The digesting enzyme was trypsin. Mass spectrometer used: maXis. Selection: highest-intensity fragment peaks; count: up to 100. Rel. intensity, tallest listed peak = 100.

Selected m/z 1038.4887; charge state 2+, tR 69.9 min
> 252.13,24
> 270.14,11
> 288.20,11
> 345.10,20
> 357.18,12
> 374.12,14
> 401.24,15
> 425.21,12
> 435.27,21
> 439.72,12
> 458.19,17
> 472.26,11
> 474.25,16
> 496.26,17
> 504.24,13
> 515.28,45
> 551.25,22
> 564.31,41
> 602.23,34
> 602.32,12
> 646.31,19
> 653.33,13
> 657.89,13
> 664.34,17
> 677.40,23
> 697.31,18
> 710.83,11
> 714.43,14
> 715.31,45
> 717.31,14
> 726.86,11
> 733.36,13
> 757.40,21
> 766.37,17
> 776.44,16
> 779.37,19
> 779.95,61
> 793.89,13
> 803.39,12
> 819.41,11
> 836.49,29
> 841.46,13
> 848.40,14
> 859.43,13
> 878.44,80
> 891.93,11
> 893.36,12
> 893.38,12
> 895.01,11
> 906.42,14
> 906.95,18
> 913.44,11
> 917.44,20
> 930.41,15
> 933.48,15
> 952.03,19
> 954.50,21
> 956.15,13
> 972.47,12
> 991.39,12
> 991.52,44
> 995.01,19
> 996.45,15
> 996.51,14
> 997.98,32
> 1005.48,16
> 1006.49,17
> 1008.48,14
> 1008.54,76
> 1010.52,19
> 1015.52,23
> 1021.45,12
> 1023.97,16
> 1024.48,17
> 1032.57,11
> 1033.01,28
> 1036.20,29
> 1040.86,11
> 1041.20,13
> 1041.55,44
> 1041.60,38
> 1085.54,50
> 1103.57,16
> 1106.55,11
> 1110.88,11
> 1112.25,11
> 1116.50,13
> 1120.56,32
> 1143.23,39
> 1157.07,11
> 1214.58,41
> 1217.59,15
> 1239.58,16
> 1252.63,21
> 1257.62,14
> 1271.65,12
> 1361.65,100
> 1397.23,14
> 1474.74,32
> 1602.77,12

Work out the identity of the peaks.
288.20 (y2+), 435.27 (y3+), 564.31 (y4+), 677.40 (y5+), 954.50 (y7+), 1085.54 (y8+), 1214.58 (y9+), 1361.65 (y10+), 1474.74 (y11+), 602.23 (b5+), 715.31 (b6+), 793.89 (y12-NH3++), 697.31 (b6-H2O+), 374.12 (int(EDE))

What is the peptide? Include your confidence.
VEDEEIFEMNYIEFIR (high)

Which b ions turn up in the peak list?
b5 and b6.

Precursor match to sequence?
A theoretical m/z of 1038.4852 puts the error at +3.4 ppm.

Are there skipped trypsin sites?
No.

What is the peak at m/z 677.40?
Assignment for m/z 677.40: y5+, i.e. the last 5 residues (IEFIR), charge 1+.